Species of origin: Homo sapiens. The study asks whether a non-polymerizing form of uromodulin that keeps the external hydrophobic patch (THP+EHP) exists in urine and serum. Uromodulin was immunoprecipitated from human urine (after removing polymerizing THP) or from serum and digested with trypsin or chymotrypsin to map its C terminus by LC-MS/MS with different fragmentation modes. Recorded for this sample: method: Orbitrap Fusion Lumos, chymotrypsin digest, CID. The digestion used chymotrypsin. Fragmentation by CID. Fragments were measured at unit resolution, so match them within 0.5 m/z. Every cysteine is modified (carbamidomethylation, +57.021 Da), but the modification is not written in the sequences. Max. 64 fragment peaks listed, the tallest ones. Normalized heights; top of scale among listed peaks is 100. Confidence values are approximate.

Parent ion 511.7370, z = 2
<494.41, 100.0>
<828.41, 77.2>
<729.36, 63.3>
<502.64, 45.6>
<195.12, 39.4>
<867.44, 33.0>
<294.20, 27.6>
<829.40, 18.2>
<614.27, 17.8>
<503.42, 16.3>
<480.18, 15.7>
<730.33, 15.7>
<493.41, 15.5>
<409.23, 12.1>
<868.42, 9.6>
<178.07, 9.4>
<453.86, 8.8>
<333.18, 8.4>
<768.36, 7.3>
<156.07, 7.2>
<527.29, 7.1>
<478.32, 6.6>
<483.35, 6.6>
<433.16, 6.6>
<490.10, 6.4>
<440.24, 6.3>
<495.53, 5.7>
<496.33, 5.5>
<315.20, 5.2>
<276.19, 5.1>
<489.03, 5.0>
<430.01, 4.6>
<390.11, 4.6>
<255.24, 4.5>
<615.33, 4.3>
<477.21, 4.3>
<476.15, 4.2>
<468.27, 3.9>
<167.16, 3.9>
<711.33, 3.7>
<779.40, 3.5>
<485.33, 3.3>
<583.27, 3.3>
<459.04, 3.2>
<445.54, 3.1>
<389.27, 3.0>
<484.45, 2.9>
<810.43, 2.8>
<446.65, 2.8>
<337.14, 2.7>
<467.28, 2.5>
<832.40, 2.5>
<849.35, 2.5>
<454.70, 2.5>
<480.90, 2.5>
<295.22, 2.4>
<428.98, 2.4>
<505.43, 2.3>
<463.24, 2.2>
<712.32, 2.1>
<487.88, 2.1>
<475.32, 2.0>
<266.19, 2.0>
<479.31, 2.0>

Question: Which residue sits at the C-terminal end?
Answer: It is histidine (H).

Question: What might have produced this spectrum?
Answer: GHVDSSGQVH
Chance of being right: 99%

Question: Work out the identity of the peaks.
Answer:
ion	m/z
y1	156.07
a2	167.16
b2-NH3	178.07
b2	195.12
y2	255.24
a3	266.19
b3-H2O	276.19
b3	294.20
b4	409.23
y4	440.24
a5	468.27
b5-H2O	478.32
b5-H2O isotope	479.31
parent-H2O++	502.64
y5	527.29
b6	583.27
y6	614.27
y6 isotope	615.33
y7-H2O	711.33
y7	729.36
y7 isotope	730.33
b8	768.36
y8-H2O	810.43
y8	828.41
y8 isotope	829.40
b9-H2O	849.35
b9	867.44
b9 isotope	868.42

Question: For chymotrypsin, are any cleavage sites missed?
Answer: No missed sites.

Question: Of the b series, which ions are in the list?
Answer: b2, b3, b4, b6, b8 and b9.